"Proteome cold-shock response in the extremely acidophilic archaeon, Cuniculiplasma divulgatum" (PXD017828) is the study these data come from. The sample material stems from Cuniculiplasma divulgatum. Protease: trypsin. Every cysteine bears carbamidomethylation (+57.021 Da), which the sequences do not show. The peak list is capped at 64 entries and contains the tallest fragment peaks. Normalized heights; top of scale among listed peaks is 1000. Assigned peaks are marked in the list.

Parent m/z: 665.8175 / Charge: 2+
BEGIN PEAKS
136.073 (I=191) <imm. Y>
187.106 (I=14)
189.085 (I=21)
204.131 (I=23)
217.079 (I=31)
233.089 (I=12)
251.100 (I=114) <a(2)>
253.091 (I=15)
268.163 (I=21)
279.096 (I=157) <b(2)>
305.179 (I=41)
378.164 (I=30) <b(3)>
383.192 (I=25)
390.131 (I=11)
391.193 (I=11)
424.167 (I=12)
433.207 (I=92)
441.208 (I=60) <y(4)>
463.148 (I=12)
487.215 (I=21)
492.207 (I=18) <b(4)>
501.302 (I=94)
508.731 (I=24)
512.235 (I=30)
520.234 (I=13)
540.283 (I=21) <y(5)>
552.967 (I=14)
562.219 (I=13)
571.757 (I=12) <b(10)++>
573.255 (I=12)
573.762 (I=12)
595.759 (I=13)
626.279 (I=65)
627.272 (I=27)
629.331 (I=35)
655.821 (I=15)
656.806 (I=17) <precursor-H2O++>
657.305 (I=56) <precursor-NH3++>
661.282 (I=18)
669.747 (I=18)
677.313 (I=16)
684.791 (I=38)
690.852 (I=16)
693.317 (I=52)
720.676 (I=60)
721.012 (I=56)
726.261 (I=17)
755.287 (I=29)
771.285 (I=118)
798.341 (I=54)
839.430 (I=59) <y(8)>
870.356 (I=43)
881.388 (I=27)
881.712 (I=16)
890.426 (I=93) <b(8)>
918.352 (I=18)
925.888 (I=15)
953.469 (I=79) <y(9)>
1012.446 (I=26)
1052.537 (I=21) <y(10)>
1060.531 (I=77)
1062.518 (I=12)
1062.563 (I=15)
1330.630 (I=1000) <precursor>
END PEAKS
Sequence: YDVNGIEVHDLG (high)
Calculated monoisotopic mass: 1329.6201 Da
Precursor error: +0.3 ppm
Explained intensity: 57%
Cleavages seen: 6 of 11
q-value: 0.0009
Stretches of unproven order: Y1-D2, G5-E7, H9-D10, L11-G12